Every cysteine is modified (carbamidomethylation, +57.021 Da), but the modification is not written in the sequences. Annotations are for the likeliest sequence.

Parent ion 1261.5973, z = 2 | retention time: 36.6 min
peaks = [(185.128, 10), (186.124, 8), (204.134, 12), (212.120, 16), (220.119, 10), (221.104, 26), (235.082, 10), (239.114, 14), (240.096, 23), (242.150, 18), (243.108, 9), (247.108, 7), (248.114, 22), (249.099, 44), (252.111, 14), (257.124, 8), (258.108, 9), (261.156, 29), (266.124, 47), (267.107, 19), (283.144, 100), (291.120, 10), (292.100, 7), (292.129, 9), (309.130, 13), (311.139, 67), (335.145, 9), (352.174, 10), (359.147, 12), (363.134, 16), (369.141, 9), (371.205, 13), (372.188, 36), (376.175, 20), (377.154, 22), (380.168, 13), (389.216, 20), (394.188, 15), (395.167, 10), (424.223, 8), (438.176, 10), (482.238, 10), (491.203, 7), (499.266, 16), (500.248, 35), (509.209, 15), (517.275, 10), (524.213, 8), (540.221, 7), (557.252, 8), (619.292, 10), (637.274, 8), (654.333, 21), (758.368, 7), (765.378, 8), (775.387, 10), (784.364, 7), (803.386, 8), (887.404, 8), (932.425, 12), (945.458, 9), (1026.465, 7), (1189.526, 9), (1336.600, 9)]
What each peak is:
mz,ion
186.124,y2-H2O
204.134,y2
242.150,int. LAG
243.108,int. AGN
261.156,y3
283.144,a2
309.130,int. GNH
311.139,b2
371.205,y4-H2O
372.188,y4-NH3
380.168,int. AGNH
389.216,y4
395.167,int. HEQ
424.223,b3
438.176,int. GNHE
500.248,y5-NH3
509.209,int. NHEQ
517.275,y5
524.213,int. HEQE
557.252,int. QYQH
654.333,y6
775.387,a7
803.386,b7
932.425,b8
945.458,y8
1189.526,b10
1336.600,b11
Best hit: FYLAGNHEQEFLQYQHQQGGK
Confidence: almost certain, 99%
Mods: none
Formula: C114H160N32O34
Precursor mass error: +1.0 ppm
Explained intensity: 50%
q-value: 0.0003
Order not fixed by the main ion series: F1-Y2, A4-H7, Q9-E10, L12-Q13, Y14-Q15, G20-K21

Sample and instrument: The protease here was trypsin. MS/MS fragmentation: HCD.